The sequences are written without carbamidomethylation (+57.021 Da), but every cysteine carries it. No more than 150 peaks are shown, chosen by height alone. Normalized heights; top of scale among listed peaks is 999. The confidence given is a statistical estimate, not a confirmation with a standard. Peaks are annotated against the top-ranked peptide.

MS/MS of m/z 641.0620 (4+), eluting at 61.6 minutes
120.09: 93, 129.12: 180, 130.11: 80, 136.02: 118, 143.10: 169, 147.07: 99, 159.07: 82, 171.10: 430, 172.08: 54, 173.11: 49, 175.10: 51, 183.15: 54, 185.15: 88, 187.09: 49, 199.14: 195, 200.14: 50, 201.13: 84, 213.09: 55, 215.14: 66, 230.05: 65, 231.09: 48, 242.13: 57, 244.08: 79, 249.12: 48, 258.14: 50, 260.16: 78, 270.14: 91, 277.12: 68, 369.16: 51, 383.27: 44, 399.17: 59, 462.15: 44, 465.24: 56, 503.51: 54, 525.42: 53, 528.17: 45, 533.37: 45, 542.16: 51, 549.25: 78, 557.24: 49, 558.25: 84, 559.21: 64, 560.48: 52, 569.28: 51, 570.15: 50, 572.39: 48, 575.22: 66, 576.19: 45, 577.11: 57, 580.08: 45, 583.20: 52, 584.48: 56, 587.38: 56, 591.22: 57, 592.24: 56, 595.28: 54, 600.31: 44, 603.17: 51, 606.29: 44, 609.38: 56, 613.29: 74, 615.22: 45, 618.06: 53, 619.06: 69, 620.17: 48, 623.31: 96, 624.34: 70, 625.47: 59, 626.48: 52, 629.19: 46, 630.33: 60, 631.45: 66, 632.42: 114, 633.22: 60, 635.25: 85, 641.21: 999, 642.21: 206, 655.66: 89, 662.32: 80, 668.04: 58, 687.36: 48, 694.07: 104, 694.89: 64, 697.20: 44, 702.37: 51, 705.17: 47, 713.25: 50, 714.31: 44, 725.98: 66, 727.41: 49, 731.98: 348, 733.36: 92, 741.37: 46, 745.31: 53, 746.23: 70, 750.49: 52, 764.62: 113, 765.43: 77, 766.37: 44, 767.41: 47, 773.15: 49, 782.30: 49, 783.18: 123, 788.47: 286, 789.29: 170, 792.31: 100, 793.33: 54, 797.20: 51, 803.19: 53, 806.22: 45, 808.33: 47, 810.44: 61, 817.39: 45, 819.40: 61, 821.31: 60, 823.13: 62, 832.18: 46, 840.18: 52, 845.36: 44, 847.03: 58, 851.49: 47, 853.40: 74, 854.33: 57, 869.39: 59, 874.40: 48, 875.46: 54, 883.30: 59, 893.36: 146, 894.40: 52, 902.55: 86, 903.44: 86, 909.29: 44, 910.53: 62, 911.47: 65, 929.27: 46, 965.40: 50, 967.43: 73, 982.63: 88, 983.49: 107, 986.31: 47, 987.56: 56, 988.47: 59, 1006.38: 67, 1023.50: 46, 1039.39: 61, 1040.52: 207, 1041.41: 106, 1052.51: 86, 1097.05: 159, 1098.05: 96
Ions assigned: 120.09 is immonium F | 129.12 is y1-H2O | 147.07 is y1 | 171.10 is a2 | 199.14 is b2 | 260.16 is y2 | 270.14 is b3 | 369.16 is b4 | 591.22 is y5 | 705.17 is y6 | 731.98 is y19^3+ | 788.47 is b14^2+ or y21^3+ | 792.31 is y7 | 793.33 is y7 13C | 874.40 is y15^2+ | 1040.52 is y18^2+ | 1097.05 is y19^2+
Candidate peptides: {"VVAVIDCGEKFVEEGHSNSDEIK": "very strong, 99%"}
Molecular formula: C109H173N29O40S
Theoretical neutral mass: 2560.2115 Da
Share of listed intensity explained: 21%
Cleavages seen: 10 of 22
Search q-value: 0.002
Source protein: Spectrin alpha chain (A0A913XIN2)
Neutral mass: 2560.219 Da

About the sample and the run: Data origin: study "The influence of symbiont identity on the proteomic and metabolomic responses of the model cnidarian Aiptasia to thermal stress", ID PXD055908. In terms of species, the sample is from Exaiptasia diaphana. The study asks how the identity of the dinoflagellate symbiont (native Breviolum minutum versus non-native Symbiodinium microadriaticum or Durusdinium trenchii) shapes the host proteome and metabolome response of the anemone Aiptasia to heat stress. Inoculated anemones were kept at control temperature or ramped to 32 °C, with 5 replicate jars per symbiont and temperature, and the host fraction was analysed. Sample details: material: host tissue fraction (symbionts removed). The digestion used trypsin. The mass spectrometer used was Orbitrap Fusion Lumos, with HCD as the fragmentation method. The fragment scans are low resolution (about ±0.5 m/z).